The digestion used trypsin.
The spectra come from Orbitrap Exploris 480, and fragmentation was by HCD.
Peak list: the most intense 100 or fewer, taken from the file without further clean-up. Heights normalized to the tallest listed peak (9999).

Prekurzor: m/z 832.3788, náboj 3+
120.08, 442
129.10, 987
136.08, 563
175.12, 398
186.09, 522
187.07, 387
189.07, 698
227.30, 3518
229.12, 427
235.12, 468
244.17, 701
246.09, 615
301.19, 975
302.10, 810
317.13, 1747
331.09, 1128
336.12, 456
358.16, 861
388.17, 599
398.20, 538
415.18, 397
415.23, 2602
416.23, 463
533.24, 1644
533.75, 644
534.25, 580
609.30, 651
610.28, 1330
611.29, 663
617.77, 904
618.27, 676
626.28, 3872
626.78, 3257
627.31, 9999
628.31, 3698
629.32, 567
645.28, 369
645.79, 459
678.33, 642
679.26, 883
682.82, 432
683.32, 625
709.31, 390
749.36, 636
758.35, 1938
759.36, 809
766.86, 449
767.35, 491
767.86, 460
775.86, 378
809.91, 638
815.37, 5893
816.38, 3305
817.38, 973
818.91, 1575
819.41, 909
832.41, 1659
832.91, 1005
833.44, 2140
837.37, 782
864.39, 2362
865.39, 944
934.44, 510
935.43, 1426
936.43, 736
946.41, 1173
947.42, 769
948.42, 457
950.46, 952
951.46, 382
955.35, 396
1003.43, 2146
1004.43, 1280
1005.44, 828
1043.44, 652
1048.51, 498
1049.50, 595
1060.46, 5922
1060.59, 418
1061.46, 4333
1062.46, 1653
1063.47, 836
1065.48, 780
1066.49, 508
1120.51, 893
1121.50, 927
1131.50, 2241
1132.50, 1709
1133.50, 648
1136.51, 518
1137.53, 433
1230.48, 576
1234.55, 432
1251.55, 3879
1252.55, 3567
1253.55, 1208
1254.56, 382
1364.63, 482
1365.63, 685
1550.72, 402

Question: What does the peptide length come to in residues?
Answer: It has 25 residues.

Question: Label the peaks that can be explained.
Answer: 244.17 y2 +PK; 301.19 y3 +G; 415.23 y4 +N; 627.31 y6 +PD; 758.35 y7 +M; 815.37 y8 +G; 946.41 y9 +M; 1003.43 y10 +G; 1060.46 y11 +G; 1131.50 y12 +A; 189.07 b2 +MG; 317.13 b3 +Q; 388.17 b4 +A; 709.31 b7 +PHS; 837.37 b8 +Q; 950.46 b9 +L; 1065.48 b10 +D; 533.24 b10^2+; 1136.51 b11 +A; 1251.55 b12 +D; 626.28 b12^2+; 1364.63 b13 +L; 682.82 b13^2+; 129.10 y1-18; 398.20 y4-17; 609.30 y6-18; 610.28 y6-17; 1043.44 y11-17; 186.09 GQ internal; 187.07 DA internal; 229.12 LD internal; 235.12 PH internal; 246.09 GGM internal; 302.10 DAD internal; 415.18 LDAD internal; 678.33 PHSQLD internal; 416.23 y4 13C; 533.75 b10^2+ 13C; 534.25 b10^2+ 13C2; 611.29 y6-17 13C; 626.78 b12^2+ 13C; 628.31 y6 13C; 629.32 y6 13C2; 683.32 b13^2+ 13C; 759.36 y7 13C; 816.38 y8 13C; 817.38 y8 13C2; 947.42 y9 13C; 948.42 y9 13C2; 951.46 b9 13C; 1004.43 y10 13C; 1005.44 y10 13C2; 1061.46 y11 13C; 1062.46 y11 13C2; 1063.47 y11 13C3; 1066.49 b10 13C; 1132.50 y12 13C; 1133.50 y12 13C2; 1137.53 b11 13C; 1252.55 b12 13C; 1253.55 b12 13C2; 1254.56 b12 13C3; 1365.63 b13 13C

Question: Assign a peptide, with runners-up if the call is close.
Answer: MGQAPHSQLDADLAGGMGMPDNGPK
How sure: 99%
Alternatives: nothing close